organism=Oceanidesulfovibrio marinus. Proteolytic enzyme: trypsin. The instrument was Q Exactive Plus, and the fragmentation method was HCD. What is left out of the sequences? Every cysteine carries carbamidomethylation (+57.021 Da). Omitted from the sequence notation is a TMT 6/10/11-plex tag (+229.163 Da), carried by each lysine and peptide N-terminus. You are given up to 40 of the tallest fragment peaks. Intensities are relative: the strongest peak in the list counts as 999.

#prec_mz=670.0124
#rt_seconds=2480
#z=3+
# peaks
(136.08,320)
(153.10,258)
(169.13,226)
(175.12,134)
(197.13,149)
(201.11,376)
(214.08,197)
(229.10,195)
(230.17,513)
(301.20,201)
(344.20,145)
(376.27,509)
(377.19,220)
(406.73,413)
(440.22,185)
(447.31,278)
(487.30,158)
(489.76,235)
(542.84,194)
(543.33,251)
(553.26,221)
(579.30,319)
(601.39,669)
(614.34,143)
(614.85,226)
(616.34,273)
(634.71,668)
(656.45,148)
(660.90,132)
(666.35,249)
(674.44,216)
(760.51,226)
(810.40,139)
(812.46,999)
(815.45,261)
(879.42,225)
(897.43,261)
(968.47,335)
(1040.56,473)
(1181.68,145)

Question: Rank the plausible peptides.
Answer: YCISGSAPMPVEALQR
Certainty: 99%

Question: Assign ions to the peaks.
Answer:
mz,ion
136.08,Imm-Y
175.12,y1
230.17,whole tag
406.73,y7 2+
487.30,y4
553.26,b2
616.34,y5
666.35,b3
810.40,b5
812.46,y7
879.42,b6-H2O
897.43,b6
968.47,b7
1040.56,y9

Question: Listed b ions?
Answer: b2, b3, b5, b6 and b7.